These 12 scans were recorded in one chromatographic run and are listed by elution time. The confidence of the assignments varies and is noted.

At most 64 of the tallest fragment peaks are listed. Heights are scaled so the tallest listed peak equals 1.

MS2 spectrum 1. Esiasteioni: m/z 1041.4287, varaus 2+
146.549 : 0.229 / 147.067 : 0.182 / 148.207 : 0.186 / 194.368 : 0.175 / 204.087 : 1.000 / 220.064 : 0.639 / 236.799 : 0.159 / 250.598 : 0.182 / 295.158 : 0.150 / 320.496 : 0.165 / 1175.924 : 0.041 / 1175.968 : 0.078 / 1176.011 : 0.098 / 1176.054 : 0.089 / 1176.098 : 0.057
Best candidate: none found
Observed mass: 2080.843 Da

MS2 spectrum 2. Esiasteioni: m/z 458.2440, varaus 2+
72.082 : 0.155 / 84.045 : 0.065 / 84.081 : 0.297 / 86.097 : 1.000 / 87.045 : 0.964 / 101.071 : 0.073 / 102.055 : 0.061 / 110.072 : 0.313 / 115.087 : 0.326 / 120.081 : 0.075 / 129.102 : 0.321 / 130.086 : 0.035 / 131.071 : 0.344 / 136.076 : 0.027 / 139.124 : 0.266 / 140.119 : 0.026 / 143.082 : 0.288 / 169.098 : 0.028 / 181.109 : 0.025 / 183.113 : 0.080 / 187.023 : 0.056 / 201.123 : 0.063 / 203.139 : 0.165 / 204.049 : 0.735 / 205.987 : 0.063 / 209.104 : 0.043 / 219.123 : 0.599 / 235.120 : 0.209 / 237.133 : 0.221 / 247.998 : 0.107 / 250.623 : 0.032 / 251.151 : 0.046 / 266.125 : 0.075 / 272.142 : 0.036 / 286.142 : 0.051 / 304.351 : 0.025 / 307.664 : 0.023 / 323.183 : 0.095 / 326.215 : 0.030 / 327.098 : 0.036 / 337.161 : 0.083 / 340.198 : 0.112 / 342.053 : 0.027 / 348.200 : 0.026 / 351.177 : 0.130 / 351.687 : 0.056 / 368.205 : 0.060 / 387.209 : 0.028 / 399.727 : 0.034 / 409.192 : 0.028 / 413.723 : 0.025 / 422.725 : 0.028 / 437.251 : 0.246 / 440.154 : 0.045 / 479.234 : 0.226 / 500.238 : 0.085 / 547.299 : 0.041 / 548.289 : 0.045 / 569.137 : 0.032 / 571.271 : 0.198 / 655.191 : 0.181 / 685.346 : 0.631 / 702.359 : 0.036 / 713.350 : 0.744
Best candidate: AAAAHGPHAL 0.60; or AAAHAGPHAL 0.15; or another sequence or form 0.25
Two adjacent residues could be the other way round.
Observed mass: 914.473 Da
Ions assigned under the best match: 203.139 -> y2; 340.198 -> y3; 437.251 -> y4; 702.359 -> y7; 351.687 -> y7²⁺; 387.209 -> y8²⁺; 422.725 -> y9²⁺; 143.082 -> b2; 479.234 -> b6; 713.350 -> b8; 115.087 -> a2; 266.125 -> int AHG; 337.161 -> int AAHG; 351.177 -> int AAAH; 86.097 -> Imm-L/I; 110.072 -> Imm-H

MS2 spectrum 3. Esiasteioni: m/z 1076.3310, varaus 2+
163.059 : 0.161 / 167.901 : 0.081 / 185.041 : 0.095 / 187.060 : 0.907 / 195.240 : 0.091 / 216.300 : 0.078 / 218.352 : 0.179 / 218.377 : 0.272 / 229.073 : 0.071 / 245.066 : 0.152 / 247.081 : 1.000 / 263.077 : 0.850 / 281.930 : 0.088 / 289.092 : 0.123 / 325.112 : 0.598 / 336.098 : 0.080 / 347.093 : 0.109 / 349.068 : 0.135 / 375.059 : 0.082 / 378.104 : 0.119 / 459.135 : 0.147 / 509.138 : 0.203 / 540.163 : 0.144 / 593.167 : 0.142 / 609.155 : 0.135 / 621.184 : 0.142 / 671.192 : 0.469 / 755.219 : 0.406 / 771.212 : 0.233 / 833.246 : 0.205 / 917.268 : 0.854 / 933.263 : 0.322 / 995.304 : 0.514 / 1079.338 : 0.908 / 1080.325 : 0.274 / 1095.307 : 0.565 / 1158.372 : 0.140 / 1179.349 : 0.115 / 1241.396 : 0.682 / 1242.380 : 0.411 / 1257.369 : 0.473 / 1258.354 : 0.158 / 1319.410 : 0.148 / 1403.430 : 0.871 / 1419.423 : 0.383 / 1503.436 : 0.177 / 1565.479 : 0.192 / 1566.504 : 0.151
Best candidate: no reliable match
Observed mass: 2150.647 Da

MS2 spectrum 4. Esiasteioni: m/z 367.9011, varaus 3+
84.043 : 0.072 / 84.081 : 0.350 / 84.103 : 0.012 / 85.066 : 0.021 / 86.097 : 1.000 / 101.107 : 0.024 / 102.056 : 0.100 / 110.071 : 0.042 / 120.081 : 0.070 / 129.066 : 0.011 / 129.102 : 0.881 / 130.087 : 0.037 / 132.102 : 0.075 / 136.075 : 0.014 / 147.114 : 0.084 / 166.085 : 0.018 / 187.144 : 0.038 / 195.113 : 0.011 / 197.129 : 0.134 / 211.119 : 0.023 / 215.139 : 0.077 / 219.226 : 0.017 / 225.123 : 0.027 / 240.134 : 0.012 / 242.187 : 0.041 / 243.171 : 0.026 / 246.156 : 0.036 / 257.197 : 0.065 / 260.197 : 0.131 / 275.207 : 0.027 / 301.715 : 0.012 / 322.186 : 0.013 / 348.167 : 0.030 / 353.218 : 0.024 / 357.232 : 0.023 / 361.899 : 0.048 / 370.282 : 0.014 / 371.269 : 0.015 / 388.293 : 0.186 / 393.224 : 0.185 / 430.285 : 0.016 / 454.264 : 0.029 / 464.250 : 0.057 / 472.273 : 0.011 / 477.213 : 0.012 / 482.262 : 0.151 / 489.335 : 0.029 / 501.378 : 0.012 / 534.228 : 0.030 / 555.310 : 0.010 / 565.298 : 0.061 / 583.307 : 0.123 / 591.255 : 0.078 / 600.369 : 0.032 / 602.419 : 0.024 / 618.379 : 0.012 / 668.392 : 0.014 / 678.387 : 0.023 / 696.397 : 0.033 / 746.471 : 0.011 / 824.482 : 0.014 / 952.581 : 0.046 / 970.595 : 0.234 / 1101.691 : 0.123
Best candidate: ELKETIKKL 0.99
Elemental formula: C50H92N12O15; Observed mass: 1100.681 Da
Ions assigned: 132.102 -> y1; 260.197 -> y2; 388.293 -> y3; 501.378 -> y4; 602.419 -> y5; 301.715 -> y5²⁺; 430.285 -> y7²⁺; 970.595 -> b8; 242.187 -> y2-H2O; 243.171 -> y2-NH3; 370.282 -> y3-H2O; 371.269 -> y3-NH3; 357.232 -> y6-H2O²⁺; 225.123 -> b2-H2O; 353.218 -> b3-H2O; 482.262 -> b4-H2O; 583.307 -> b5-H2O; 696.397 -> b6-H2O; 824.482 -> b7-H2O; 952.581 -> b8-H2O; 102.056 -> a1; 215.139 -> a2; 361.899 -> p-H2O³⁺; 1101.691 -> p; 257.197 -> int KK; 84.081 -> Imm-K-NH3; 86.097 -> Imm-L/I; 101.107 -> Imm-K

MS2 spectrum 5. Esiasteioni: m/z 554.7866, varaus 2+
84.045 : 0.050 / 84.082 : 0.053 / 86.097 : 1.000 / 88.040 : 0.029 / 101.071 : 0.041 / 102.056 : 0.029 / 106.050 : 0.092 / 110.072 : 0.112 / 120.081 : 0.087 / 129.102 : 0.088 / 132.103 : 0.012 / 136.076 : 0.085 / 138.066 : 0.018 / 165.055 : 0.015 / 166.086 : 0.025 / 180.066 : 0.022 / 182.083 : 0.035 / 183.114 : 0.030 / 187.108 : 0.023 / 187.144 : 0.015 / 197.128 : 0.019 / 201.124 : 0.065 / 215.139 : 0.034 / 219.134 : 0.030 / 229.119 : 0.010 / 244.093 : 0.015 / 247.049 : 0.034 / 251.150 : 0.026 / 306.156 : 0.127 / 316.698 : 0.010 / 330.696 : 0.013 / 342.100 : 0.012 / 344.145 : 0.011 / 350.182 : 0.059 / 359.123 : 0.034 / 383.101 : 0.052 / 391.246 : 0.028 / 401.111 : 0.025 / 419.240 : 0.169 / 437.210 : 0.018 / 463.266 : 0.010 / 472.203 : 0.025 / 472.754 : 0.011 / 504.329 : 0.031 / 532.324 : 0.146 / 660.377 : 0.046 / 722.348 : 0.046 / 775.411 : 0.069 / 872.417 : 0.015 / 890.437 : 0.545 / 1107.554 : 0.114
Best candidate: PAHLLQDDIS 0.98
Elemental formula: C48H77N13O17; Observed mass: 1107.559 Da
Ions assigned: 106.050 -> y1; 219.134 -> y2; 306.156 -> b3; 419.240 -> b4; 532.324 -> b5; 660.377 -> b6; 330.696 -> b6²⁺; 775.411 -> b7; 890.437 -> b8; 88.040 -> y1-H2O; 201.124 -> y2-H2O; 437.210 -> b8-NH3²⁺; 391.246 -> a4; 504.329 -> a5; 229.119 -> int DI; 244.093 -> int QD; 251.150 -> int HL; 344.145 -> int DDI; 359.123 -> int QDD; 472.203 -> int LQDD; 84.045 -> Imm-Q-NH3; 86.097 -> Imm-L/I; 101.071 -> Imm-Q; 110.072 -> Imm-H

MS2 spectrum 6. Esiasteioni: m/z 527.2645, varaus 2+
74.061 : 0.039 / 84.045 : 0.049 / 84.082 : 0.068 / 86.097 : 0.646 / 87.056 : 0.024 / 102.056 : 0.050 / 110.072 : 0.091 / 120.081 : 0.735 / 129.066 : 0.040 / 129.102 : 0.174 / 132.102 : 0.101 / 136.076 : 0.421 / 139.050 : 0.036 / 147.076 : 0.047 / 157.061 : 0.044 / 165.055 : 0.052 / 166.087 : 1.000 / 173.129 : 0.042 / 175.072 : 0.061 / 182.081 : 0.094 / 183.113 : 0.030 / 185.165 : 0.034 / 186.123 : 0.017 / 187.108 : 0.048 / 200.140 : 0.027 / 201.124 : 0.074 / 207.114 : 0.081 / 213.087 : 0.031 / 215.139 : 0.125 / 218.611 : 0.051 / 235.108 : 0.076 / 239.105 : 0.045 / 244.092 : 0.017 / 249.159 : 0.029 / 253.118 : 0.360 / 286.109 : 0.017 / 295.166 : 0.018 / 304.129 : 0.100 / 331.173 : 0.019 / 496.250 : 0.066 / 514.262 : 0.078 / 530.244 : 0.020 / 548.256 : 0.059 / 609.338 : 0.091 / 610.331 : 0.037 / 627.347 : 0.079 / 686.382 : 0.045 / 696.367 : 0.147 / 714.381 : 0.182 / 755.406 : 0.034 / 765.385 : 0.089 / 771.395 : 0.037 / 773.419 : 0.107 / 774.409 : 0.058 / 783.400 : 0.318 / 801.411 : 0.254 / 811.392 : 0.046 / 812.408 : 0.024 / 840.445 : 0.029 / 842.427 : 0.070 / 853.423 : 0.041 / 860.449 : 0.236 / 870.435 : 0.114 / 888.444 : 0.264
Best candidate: EIRDLSSSF 0.95
Elemental formula: C45H72N12O17; Observed mass: 1052.514 Da
Ions assigned: 166.087 -> y1; 253.118 -> y2; 811.392 -> y7; 514.262 -> b4; 627.347 -> b5; 714.381 -> b6; 801.411 -> b7; 888.444 -> b8; 235.108 -> y2-H2O; 496.250 -> b4-H2O; 609.338 -> b5-H2O; 696.367 -> b6-H2O; 783.400 -> b7-H2O; 870.435 -> b8-H2O; 102.056 -> a1; 215.139 -> a2; 686.382 -> a6; 773.419 -> a7; 860.449 -> a8; 147.076 -> int SS-CO; 157.061 -> int SS-H2O; 173.129 -> int LS-CO; 175.072 -> int SS; 183.113 -> int LS-H2O; 201.124 -> int LS; 84.045 -> Imm-E-H2O; 86.097 -> Imm-L/I; 120.081 -> Imm-F

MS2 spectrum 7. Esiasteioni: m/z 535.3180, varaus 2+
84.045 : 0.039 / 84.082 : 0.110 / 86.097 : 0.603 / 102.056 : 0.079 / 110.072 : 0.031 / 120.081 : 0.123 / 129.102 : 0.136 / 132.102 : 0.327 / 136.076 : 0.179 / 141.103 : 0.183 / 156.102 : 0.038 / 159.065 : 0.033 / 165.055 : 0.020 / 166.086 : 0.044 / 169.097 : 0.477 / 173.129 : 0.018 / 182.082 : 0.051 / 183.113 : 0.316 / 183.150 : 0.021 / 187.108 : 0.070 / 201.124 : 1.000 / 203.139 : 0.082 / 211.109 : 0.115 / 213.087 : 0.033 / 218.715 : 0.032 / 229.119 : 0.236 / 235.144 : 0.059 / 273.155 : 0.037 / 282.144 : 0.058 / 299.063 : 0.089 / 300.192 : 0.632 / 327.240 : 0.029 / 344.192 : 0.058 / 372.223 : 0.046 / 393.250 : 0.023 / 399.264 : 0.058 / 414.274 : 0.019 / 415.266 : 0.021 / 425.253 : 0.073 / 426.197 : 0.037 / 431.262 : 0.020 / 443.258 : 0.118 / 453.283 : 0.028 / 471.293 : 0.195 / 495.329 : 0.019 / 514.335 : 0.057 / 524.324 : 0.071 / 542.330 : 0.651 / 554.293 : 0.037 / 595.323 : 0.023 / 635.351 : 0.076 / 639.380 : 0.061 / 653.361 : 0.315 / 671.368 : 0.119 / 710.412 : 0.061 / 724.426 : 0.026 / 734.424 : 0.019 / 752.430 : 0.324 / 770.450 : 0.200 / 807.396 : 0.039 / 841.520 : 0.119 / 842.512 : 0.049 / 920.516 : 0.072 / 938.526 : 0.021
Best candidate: EVAGSKVVPAL 0.90
Elemental formula: C48H84N12O15; Observed mass: 1068.621 Da
Ions assigned: 132.102 -> y1; 203.139 -> y2; 300.192 -> y3; 399.264 -> y4; 841.520 -> y9; 229.119 -> b2; 671.368 -> b7; 770.450 -> b8; 938.526 -> b10; 211.109 -> b2-H2O; 282.144 -> b3-H2O; 426.197 -> b5-H2O; 554.293 -> b6-H2O; 653.361 -> b7-H2O; 752.430 -> b8-H2O; 425.253 -> b9-H2O²⁺; 920.516 -> b10-H2O; 102.056 -> a1; 201.124 -> a2; 141.103 -> int PA-CO; 169.097 -> int PA; 273.155 -> int GSK; 327.240 -> int KVV; 344.192 -> int AGSK; 372.223 -> int GSKV; 414.274 -> int SKVV; 84.045 -> Imm-E-H2O; 84.082 -> Imm-K-NH3; 86.097 -> Imm-L/I

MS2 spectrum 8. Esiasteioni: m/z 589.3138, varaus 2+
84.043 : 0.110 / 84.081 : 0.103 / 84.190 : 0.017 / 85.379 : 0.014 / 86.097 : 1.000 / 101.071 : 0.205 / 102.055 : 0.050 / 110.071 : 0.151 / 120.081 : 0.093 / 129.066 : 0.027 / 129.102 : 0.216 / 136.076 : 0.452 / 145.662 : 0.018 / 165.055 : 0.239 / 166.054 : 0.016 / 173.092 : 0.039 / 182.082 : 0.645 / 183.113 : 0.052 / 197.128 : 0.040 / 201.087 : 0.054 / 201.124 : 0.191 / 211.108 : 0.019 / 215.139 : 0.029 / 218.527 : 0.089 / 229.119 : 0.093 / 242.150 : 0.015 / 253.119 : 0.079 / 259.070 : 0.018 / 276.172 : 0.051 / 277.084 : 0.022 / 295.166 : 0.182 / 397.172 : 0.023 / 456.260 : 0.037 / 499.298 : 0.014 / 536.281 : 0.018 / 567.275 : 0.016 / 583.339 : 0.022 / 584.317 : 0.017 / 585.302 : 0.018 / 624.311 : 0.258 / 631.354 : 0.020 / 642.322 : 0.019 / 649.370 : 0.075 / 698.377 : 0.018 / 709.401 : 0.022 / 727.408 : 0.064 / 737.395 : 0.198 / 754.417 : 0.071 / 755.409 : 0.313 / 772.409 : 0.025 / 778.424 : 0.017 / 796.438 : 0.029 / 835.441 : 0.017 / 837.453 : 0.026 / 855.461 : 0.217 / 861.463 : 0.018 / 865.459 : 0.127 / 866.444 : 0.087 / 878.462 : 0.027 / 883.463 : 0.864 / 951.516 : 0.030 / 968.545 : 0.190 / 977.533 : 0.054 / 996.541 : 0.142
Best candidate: EAVREGLQLY 0.99
Elemental formula: C52H84N14O17; Observed mass: 1176.613 Da
Ions assigned: 182.082 -> y1; 295.166 -> y2; 878.462 -> y7; 977.533 -> y8; 201.087 -> b2; 456.260 -> b4; 585.302 -> b5; 642.322 -> b6; 755.409 -> b7; 883.463 -> b8; 996.541 -> b9; 861.463 -> y7-NH3; 624.311 -> b6-H2O; 737.395 -> b7-H2O; 865.459 -> b8-H2O; 866.444 -> b8-NH3; 102.055 -> a1; 173.092 -> a2; 727.408 -> a7; 242.150 -> int LQ; 86.097 -> Imm-L/I; 101.071 -> Imm-Q; 136.076 -> Imm-Y
Further peaks fit a co-eluting peptide: EVIHGIFKAY (2+, m/z 588.83): 229.119 -> b2; 253.119 -> y2; 536.281 -> b5; 649.370 -> b6; 796.438 -> b7; 835.441 -> y7

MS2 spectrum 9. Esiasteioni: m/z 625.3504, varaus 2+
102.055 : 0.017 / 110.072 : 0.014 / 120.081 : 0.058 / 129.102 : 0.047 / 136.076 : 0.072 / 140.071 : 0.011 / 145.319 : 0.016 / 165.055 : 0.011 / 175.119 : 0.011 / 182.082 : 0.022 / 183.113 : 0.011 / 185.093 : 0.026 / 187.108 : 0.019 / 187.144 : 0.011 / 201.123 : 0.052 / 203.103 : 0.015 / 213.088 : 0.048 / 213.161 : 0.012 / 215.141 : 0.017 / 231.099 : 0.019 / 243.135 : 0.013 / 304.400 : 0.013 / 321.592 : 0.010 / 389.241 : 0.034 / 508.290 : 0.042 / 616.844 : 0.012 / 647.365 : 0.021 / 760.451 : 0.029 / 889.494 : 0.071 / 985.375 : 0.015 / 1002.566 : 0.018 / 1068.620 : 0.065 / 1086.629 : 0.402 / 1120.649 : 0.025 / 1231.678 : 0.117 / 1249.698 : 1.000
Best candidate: none found
Observed mass: 1248.686 Da

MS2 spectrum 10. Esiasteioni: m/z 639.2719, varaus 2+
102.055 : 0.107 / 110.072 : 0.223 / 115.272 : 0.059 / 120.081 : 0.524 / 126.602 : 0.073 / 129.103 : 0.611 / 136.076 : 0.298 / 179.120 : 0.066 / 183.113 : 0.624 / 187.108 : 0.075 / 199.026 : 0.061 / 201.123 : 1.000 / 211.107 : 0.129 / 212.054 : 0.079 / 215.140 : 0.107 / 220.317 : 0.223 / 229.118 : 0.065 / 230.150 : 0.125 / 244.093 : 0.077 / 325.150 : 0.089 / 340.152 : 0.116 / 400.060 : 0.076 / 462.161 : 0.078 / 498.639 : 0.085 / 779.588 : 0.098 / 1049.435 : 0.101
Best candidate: no reliable match
Observed mass: 1276.529 Da

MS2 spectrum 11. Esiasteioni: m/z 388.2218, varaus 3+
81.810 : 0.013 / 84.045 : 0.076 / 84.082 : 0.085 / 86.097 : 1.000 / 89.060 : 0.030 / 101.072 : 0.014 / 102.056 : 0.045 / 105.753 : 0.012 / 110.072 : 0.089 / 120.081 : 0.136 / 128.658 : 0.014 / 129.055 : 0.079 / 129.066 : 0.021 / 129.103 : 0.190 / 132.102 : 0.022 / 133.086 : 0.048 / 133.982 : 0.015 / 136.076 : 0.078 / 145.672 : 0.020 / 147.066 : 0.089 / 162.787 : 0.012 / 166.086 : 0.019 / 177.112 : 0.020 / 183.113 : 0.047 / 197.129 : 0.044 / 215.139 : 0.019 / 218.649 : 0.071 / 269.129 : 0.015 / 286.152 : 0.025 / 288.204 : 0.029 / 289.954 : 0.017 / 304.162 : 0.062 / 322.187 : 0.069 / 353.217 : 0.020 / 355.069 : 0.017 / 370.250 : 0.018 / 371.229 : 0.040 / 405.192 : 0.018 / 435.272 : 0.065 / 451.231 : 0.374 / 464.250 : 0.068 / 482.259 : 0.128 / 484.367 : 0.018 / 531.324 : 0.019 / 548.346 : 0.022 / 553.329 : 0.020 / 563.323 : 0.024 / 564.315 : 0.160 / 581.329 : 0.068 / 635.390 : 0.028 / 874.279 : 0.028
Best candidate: no confident match
Observed mass: 1161.644 Da

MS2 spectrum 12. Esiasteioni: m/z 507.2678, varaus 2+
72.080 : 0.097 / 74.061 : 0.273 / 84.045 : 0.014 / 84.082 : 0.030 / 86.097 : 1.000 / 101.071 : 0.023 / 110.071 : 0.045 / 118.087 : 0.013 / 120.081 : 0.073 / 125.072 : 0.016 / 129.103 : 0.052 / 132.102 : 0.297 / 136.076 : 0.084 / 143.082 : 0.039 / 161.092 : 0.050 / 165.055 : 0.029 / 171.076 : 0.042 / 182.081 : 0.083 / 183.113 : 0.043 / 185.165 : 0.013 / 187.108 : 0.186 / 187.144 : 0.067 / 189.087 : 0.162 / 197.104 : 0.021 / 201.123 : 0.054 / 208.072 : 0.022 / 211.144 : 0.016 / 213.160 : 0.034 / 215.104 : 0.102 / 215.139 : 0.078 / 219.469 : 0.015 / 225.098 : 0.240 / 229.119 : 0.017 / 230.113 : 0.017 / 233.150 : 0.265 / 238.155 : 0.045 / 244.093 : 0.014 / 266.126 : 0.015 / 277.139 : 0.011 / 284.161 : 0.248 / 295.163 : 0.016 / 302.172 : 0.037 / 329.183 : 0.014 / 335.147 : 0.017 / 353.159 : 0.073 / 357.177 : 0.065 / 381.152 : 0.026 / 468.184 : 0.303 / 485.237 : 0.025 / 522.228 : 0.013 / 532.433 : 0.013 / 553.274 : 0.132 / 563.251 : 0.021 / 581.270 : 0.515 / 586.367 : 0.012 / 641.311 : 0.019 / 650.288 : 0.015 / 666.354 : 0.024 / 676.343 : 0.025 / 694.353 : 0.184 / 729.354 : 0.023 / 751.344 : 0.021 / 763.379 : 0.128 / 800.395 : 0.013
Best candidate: SHQDILSTI 0.98
Elemental formula: C43H72N12O16; Observed mass: 1012.521 Da
Ions assigned: 132.102 -> y1; 233.150 -> y2; 225.098 -> b2; 353.159 -> b3; 468.184 -> b4; 581.270 -> b5; 694.353 -> b6; 215.139 -> y2-H2O; 302.172 -> y3-H2O; 335.147 -> b3-H2O; 676.343 -> b6-H2O; 763.379 -> b7-H2O; 197.104 -> a2; 553.274 -> a5; 666.354 -> a6; 161.092 -> int ST-CO; 171.076 -> int ST-H2O; 183.113 -> int LS-H2O; 189.087 -> int ST; 201.123 -> int LS; 229.119 -> int DI; 244.093 -> int QD; 266.126 -> int HQ; 357.177 -> int QDI; 381.152 -> int HQD; 74.061 -> Imm-T; 84.045 -> Imm-Q-NH3; 86.097 -> Imm-L/I; 101.071 -> Imm-Q; 110.071 -> Imm-H

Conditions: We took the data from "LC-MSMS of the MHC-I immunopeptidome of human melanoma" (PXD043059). The sample was sourced from Homo sapiens. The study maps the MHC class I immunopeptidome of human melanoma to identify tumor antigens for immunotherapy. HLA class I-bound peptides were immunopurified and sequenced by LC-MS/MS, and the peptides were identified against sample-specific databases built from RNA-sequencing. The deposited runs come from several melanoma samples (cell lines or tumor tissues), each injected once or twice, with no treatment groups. Conditions of this sample: extract: MHC class I immunoprecipitated peptides. Note that the peptides were measured with no protease digestion. These spectra were measured on orbitrap.